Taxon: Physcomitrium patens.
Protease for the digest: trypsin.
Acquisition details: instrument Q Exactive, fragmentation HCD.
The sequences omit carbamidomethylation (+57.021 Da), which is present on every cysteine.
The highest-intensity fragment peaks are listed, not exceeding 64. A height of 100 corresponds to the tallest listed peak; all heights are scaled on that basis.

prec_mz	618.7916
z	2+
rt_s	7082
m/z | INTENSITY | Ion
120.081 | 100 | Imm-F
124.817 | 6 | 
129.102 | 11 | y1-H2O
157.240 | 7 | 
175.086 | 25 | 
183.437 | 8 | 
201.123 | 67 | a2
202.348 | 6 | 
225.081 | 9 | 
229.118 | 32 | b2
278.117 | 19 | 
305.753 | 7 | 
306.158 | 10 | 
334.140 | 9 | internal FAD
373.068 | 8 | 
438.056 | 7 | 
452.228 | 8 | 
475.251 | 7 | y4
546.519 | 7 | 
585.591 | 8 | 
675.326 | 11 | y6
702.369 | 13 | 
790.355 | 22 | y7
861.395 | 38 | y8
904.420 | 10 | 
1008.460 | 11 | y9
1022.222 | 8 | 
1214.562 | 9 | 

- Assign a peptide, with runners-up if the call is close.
  - DLFADAEAEQK	0.99

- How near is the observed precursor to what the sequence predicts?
  The m/z calculates to 618.7908, so the error is +1.3 ppm.

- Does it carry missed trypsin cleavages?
  No missed sites.

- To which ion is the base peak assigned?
  Assignment for m/z 120.081: Imm-F, i.e. the immonium ion of phenylalanine.